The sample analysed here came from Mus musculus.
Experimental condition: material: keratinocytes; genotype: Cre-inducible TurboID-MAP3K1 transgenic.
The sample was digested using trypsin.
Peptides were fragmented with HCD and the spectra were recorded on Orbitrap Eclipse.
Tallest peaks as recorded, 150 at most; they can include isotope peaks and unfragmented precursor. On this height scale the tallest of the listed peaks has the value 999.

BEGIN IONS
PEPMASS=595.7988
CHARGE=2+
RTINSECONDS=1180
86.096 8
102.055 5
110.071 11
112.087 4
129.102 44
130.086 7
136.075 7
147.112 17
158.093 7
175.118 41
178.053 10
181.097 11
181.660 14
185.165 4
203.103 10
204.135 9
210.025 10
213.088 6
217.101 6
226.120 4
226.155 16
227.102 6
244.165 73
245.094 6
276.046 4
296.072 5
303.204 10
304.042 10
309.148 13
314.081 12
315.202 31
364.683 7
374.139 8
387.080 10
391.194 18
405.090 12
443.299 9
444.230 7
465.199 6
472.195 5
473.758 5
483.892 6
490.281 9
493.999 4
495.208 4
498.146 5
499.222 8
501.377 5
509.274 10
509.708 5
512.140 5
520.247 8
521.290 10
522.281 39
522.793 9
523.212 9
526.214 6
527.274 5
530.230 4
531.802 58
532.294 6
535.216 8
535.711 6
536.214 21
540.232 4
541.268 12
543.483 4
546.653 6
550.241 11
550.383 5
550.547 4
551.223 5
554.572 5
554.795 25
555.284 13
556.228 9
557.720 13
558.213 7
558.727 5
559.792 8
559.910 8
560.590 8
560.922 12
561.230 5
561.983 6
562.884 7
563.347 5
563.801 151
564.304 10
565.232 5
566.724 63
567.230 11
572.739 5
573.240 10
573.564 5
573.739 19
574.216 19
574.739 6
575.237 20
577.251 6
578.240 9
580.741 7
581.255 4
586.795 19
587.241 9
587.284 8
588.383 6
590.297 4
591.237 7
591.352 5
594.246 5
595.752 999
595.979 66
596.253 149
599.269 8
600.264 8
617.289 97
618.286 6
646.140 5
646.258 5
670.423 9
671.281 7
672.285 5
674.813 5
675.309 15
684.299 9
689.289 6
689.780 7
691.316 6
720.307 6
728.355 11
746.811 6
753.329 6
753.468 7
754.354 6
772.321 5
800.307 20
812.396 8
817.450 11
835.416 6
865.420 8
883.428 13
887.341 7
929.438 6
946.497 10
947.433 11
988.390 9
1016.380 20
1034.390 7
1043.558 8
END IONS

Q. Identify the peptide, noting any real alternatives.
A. M[Oxidation]PEM[Oxidation]NIKAPK (confidence 99%)

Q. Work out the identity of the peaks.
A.
563.80  prec-64^2
244.17  y2
129.10  y1-18
522.28  y9^2
315.20  y3
586.80  prec-18^2
147.11  y1
226.16  y2-18
883.43  b8-64
181.10  b2-64
817.45  y7
947.43  b8
946.50  y8
564.30  prec-64^2+i
443.30  y4
490.28  y9-64^2
684.30  b6-64
670.42  y6
374.14  b3
1043.56  y9
587.28  prec-17^2
812.40  b7-64
86.10  imm L/I
130.09  y1-17
245.09  b2
217.10  a2
102.06  imm E
473.76  y8^2

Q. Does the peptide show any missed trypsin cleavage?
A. Missed after K7; count 1.

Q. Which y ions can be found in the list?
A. y1, y2, y3, y4, y6, y7, y8 and y9.

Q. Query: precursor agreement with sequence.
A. Taking 595.7990 as the calculated m/z, the error equals -0.4 ppm.